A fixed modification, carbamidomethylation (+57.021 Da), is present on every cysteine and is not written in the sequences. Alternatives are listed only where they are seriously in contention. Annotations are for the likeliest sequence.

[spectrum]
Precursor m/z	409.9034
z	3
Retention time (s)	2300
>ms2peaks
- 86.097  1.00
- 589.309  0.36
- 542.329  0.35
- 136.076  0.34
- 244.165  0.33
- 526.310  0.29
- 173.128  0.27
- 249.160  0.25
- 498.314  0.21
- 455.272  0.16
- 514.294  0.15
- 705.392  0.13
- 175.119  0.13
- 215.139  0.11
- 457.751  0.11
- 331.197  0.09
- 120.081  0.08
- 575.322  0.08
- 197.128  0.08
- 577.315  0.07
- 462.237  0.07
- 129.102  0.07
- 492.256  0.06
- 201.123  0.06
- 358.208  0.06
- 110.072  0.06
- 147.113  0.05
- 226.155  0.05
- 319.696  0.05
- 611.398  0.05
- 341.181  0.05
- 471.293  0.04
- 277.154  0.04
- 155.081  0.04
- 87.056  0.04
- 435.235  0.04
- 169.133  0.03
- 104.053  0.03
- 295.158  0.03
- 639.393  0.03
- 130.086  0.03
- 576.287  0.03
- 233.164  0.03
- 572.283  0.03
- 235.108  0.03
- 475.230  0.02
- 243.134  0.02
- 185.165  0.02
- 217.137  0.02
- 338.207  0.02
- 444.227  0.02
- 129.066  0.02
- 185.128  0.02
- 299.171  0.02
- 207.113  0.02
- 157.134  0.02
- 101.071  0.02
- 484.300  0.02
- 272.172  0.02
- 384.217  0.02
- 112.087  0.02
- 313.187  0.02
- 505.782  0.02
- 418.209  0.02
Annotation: 175.12 (y1 +R), 435.24 (y3 +PY), 492.26 (y4 +G), 589.31 (y5 +P), 295.16 (y5²⁺), 455.27 (b4), 526.31 (b5 +A), 639.39 (b6 +L), 418.21 (y3-NH3), 475.23 (y4-NH3), 572.28 (y5-NH3), 498.31 (a5), 611.40 (a6), 155.08 (internal PG), 157.13 (internal LA-CO), 185.13 (internal LA), 299.17 (internal LAN), 86.10 (imm L/I), 87.06 (imm N), 112.09 (imm R-NH3), 136.08 (imm Y)
Assignment: RLANALPGPYR [99%]
PTMs: none
Molecular formula: C55H90N18O14
Monoisotopic mass: 1226.6884 Da
Cleavages seen: 6 of 10
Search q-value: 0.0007
Precursor neutral mass: 1226.688 Da
Order taken from the database: R1-N4, P9-Y10

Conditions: Sample species: Dicentrarchus labrax. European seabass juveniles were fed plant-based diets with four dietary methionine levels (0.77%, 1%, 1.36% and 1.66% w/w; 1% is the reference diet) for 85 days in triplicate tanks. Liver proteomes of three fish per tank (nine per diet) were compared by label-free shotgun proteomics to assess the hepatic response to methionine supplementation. Experimental condition: material: liver; time: 85 days of feeding. Cleaved with trypsin. The peptides were measured on Q Exactive.